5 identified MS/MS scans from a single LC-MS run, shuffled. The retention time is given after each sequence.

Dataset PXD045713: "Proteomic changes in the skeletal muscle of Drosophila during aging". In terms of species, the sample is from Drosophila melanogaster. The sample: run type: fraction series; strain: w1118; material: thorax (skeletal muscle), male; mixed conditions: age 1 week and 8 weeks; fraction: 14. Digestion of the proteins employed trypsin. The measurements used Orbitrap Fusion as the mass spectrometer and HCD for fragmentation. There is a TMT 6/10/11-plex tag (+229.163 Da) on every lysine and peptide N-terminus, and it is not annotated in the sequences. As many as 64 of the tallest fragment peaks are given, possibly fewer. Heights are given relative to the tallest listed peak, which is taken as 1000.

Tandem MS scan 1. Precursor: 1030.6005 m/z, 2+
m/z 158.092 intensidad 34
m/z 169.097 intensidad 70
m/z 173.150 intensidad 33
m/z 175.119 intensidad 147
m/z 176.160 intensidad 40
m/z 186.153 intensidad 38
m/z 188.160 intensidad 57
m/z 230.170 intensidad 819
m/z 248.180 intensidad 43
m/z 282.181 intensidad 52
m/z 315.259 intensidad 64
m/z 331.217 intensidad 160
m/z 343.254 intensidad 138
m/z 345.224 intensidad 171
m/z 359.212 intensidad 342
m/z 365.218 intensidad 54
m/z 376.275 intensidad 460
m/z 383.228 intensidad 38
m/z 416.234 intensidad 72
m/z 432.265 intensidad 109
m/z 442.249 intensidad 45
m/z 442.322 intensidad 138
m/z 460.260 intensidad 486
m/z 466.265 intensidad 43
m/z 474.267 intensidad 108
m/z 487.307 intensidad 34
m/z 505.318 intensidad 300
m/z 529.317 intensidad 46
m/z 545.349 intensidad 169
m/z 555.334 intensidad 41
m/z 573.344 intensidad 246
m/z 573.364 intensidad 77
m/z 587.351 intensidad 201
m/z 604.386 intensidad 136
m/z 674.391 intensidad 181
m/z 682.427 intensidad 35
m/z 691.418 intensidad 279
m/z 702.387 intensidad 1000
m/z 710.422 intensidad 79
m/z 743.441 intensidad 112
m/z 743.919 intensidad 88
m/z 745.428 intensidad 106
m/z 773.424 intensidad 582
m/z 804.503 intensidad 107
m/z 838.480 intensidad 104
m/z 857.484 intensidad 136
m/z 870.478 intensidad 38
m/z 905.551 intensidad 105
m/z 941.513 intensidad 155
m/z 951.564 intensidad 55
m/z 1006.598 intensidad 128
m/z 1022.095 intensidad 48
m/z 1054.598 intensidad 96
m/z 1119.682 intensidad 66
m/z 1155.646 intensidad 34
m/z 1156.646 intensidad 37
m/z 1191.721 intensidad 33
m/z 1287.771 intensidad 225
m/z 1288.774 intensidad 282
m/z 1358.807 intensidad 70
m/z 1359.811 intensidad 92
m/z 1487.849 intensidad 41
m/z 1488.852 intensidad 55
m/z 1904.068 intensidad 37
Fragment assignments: y1 +K = 376.275 | y2 +E = 505.318 | y3 +V = 604.386 | y4 +S = 691.418 | y5 +L = 804.503 | y6 +T = 905.551 | y7 +T = 1006.598 | y8 +L = 1119.682 | y10 +PA = 1287.771 | y11 +A = 1358.807 | y12 +E = 1487.849 | b1 +E = 359.212 | b2 +T = 460.260 | b3 +I = 573.344 | b4 +E = 702.387 | b5 +A = 773.424 | b6 +P = 870.478 | b7 +A = 941.513 | b8 +L = 1054.598 | b9 +T = 1155.646 | y2-H2O = 487.307 | y4-NH3 = 674.391 | b2-H2O = 442.249 | b3-H2O = 555.334 | a1 = 331.217 | a2 = 432.265 | a3 = 545.349 | a5 = 745.428 | int(AP) = 169.097 | int(PAL) = 282.181 | int(PALT) = 383.228 | tag ion = 230.170 | b9 isotope = 1156.646 | y10 isotope = 1288.774 | y11 isotope = 1359.811 | y12 isotope = 1488.852
Matches:
  ETIEAPALTTLSVEK - 99%
tR = 92.4 min

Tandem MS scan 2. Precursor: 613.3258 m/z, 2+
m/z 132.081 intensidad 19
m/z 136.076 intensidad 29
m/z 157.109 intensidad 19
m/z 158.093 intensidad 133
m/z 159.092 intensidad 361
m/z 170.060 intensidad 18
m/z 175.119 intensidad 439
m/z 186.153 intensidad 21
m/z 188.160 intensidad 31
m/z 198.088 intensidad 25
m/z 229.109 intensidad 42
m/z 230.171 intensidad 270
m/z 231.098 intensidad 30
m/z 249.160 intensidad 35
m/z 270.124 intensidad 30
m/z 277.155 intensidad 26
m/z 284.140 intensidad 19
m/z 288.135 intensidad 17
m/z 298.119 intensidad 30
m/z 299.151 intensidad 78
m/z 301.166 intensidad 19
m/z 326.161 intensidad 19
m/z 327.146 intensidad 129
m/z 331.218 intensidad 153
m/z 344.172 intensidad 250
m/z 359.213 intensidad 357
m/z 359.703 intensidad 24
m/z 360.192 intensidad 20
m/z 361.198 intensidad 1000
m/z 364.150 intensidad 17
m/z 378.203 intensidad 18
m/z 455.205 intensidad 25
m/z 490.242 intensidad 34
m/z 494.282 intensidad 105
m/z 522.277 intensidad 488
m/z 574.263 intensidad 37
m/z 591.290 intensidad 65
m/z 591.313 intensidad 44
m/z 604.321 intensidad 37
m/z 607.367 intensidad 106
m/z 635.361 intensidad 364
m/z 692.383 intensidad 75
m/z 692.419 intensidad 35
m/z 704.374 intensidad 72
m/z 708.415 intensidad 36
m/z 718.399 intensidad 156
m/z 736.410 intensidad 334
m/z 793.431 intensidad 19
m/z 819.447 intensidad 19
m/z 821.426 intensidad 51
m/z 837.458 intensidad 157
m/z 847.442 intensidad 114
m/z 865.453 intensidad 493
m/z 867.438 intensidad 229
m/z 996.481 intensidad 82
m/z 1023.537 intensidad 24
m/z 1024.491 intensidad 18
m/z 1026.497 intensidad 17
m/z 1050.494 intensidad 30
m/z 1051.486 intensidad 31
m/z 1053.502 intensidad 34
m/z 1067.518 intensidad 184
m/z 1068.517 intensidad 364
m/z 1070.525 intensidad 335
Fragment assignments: y1 +R = 175.119 | y2 +W = 361.198 | y3 +E = 490.242 | y4 +T = 591.290 | y5 +I = 704.374 | y6 +Y = 867.438 | b1 +E = 359.213 | b2 +Y = 522.277 | b3 +I = 635.361 | b4 +T = 736.410 | b5 +E = 865.453 | y1-H2O = 157.109 | y1-NH3 = 158.093 | y2-NH3 = 344.172 | y4-NH3 = 574.263 | b4-H2O = 718.399 | b5-H2O = 847.442 | a1 = 331.218 | a2 = 494.282 | a3 = 607.367 | a4 = 708.415 | a5 = 837.458 | prec-H2O++ = 604.321 | int(TE) = 231.098 | int(YI-CO) = 249.160 | int(YI) = 277.155 | int(YIT-H2O) = 360.192 | int(YIT) = 378.203 | immonium Y = 136.076 | immonium W = 159.092 | tag ion = 230.171
Matches:
  EYITEWR - 99%
tR = 53.0 min

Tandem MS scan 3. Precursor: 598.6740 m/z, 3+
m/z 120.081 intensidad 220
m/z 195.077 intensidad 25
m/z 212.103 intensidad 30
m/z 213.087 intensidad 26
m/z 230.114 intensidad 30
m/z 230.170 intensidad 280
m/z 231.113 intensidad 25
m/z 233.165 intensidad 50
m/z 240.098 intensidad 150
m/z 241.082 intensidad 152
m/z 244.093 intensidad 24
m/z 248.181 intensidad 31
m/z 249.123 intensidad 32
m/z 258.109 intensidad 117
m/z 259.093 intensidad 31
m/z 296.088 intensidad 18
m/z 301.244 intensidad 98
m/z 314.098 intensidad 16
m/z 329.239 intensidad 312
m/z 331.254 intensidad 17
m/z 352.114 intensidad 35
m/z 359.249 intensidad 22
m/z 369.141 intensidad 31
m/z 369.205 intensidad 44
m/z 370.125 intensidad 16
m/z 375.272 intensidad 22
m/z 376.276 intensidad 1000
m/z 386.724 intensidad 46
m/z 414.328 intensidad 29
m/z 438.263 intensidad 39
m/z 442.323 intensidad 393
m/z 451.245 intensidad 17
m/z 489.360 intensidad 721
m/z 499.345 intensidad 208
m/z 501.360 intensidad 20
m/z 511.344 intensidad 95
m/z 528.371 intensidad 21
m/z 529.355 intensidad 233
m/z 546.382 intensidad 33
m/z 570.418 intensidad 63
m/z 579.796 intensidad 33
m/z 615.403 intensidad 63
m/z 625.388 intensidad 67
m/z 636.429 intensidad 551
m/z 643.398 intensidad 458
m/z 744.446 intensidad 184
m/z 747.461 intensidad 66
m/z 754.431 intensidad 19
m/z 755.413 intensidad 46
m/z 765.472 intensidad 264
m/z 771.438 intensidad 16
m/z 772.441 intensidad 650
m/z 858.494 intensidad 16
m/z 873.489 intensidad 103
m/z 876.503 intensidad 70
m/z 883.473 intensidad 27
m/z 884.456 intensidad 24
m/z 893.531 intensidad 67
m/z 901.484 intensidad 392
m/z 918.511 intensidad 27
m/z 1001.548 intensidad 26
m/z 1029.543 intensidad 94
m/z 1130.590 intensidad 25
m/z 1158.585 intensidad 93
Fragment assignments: y1 +K = 376.276 | y2 +I = 489.360 | y3 +F = 636.429 | y4 +E = 765.472 | y5 +Q = 893.531 | b1 +V = 329.239 | b2 +L = 442.323 | b3 +S = 529.355 | b4 +N = 643.398 | b5 +E = 772.441 | b6 +E = 901.484 | b7 +Q = 1029.543 | b8 +E = 1158.585 | y1-NH3 = 359.249 | y4-H2O = 747.461 | y5-NH3 = 876.503 | y5-H2O++ = 438.263 | b3-H2O = 511.344 | b4-H2O = 625.388 | b5-H2O = 754.431 | b5-NH3 = 755.413 | b6-H2O = 883.473 | b6-NH3 = 884.456 | a1 = 301.244 | a2 = 414.328 | a3 = 501.360 | a4 = 615.403 | a5 = 744.446 | a6 = 873.489 | a7 = 1001.548 | a8 = 1130.590 | int(EQ-CO) = 230.114 | int(EQ-H2O) = 240.098 | int(EE-H2O) = 241.082 | int(NE) = 244.093 | int(EQ) = 258.109 | int(EE) = 259.093 | immonium F = 120.081 | tag ion = 230.170
Matches:
  VLSNEEQEFIK - 99%
tR = 75.1 min

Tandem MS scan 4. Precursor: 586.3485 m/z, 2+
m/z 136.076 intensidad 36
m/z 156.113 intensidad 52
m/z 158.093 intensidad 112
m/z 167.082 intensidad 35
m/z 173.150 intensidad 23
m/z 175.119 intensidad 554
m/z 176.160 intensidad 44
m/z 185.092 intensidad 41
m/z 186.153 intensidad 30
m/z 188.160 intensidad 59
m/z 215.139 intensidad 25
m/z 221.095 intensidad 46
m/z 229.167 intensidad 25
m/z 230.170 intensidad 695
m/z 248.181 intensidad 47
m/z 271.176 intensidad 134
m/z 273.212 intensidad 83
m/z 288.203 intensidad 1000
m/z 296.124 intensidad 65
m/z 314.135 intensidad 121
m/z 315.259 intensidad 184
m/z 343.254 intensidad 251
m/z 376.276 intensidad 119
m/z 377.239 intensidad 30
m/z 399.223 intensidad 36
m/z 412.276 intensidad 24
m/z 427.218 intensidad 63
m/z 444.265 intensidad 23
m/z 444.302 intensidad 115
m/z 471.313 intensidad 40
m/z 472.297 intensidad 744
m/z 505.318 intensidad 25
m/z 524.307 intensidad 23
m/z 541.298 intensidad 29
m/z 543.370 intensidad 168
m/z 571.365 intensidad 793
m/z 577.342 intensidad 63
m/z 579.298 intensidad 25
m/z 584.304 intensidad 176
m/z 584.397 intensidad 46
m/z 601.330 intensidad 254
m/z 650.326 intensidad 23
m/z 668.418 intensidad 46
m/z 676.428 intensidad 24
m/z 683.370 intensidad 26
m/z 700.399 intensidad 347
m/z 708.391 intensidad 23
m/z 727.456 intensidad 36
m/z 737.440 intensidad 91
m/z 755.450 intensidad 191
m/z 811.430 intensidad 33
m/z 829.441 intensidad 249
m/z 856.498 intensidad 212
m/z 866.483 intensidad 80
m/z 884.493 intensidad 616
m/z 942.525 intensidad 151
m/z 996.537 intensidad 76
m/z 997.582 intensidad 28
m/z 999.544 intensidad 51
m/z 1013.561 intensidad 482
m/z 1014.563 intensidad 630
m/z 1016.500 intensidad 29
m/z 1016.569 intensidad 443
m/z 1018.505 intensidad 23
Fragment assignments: y1 +R = 175.119 | y2 +I = 288.203 | y5 +PSE = 601.330 | y6 +V = 700.399 | y7 +E = 829.441 | b1 +L = 343.254 | b2 +E = 472.297 | b3 +V = 571.365 | b4 +P = 668.418 | b5 +S = 755.450 | b6 +E = 884.493 | b7 +I = 997.582 | y1-NH3 = 158.093 | y2-NH3 = 271.176 | y5-NH3 = 584.304 | y6-NH3 = 683.370 | y7-H2O = 811.430 | b5-H2O = 737.440 | b6-H2O = 866.483 | a1 = 315.259 | a2 = 444.302 | a3 = 543.370 | a5 = 727.456 | a6 = 856.498 | prec-H2O++ = 577.342 | int(PS-H2O) = 167.082 | int(PS) = 185.092 | int(PSE-H2O) = 296.124 | int(PSE) = 314.135 | int(PSEI) = 427.218 | tag ion = 230.170
Matches:
  LEVPSEIR - 99%
tR = 56.5 min

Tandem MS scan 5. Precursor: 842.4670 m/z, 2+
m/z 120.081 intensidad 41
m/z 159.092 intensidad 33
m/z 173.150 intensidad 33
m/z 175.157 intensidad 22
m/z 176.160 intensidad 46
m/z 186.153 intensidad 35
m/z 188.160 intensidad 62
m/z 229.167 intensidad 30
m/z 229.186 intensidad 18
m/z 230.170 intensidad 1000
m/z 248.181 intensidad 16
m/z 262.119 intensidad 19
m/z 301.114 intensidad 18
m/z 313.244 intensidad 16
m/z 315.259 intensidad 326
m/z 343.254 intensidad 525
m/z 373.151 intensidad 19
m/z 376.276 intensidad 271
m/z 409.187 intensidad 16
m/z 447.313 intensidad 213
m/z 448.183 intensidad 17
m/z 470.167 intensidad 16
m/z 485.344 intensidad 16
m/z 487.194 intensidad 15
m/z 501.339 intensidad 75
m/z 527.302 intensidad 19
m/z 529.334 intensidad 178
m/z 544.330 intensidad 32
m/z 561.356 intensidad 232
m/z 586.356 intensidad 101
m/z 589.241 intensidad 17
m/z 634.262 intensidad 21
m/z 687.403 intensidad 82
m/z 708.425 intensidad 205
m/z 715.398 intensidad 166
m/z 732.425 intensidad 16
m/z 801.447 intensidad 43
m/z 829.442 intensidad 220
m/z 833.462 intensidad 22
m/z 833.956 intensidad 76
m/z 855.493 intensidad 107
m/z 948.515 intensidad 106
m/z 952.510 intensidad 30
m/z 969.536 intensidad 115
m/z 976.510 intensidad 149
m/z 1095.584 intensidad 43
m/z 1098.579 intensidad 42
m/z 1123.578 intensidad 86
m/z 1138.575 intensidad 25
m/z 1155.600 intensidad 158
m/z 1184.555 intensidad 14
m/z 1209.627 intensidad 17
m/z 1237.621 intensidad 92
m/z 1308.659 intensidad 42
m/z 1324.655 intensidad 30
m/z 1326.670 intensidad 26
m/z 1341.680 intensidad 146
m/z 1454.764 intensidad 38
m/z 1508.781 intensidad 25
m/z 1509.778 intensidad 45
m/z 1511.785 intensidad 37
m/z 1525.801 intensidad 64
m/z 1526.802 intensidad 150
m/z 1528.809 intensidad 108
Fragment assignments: y1 +K = 376.276 | y2 +A = 447.313 | y3 +N = 561.356 | y4 +F = 708.425 | y5 +F = 855.493 | y6 +N = 969.536 | y7 +E = 1098.579 | y8 +G = 1155.600 | y9 +W = 1341.680 | b1 +L = 343.254 | b2 +W = 529.334 | b3 +G = 586.356 | b4 +E = 715.398 | b5 +N = 829.442 | b6 +F = 976.510 | b7 +F = 1123.578 | b8 +N = 1237.621 | b9 +A = 1308.659 | y3-NH3 = 544.330 | y6-NH3 = 952.510 | y8-NH3 = 1138.575 | y9-NH3 = 1324.655 | a1 = 315.259 | a2 = 501.339 | a4 = 687.403 | a5 = 801.447 | a6 = 948.515 | a7 = 1095.584 | a8 = 1209.627 | prec-H2O++ = 833.462 | prec-NH3++ = 833.956 | int(NF) = 262.119 | int(GEN) = 301.114 | int(WGE) = 373.151 | int(NFF) = 409.187 | int(GENF) = 448.183 | int(WGEN) = 487.194 | immonium F = 120.081 | immonium W = 159.092 | tag ion = 230.170
Matches:
  LWGENFFNAK - 99%
tR = 107.7 min